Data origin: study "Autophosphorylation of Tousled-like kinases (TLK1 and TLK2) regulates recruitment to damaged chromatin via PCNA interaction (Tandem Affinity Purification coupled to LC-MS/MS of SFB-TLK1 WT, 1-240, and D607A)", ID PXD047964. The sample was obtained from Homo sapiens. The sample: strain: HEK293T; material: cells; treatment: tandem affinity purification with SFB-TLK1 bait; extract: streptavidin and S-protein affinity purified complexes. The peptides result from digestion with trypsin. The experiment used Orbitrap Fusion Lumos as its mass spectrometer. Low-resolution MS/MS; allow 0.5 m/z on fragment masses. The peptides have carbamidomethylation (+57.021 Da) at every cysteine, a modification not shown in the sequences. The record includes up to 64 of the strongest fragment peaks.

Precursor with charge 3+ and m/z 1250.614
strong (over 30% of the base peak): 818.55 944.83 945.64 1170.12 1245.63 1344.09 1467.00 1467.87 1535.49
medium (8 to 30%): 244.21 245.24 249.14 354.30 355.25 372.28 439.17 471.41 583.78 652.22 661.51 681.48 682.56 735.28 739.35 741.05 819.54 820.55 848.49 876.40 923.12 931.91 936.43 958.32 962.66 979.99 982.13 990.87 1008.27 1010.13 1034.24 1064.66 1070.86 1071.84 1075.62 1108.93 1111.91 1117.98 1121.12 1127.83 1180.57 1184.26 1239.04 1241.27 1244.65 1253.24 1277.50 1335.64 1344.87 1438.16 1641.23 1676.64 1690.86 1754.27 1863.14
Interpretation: SPQN[Deamidated]SHSHSTPSSSVRPNSPSPTALAFGDHPIVQPK
Confidence in the match: 0.70
Not ruled out: SPQ[Deamidated]NSHSHSTPSSSVRPNSPSPTALAFGDHPIVQPK (0.10); other (0.20)
Precursor neutral mass: 3748.820 Da
Peaks accounted for under the best match:
818.55 y7
1467.00 b29(2+)
944.83 b18(2+)
1344.09 y26(2+)
1535.49 b30(2+)
1244.65 prec-H2O(3+)
355.25 y3-NH3
681.48 y6
244.21 y2
354.30 y3-H2O
931.91 y18(2+)
739.35 b7
1064.66 b10
876.40 b8
819.54 y7 isotope
1438.16 y28(2+)
471.41 y4
1754.27 b34(2+)
372.28 y3
848.49 b25(3+) or a8
682.56 y6 isotope
1335.64 b13
652.22 b6
661.51 y12(2+)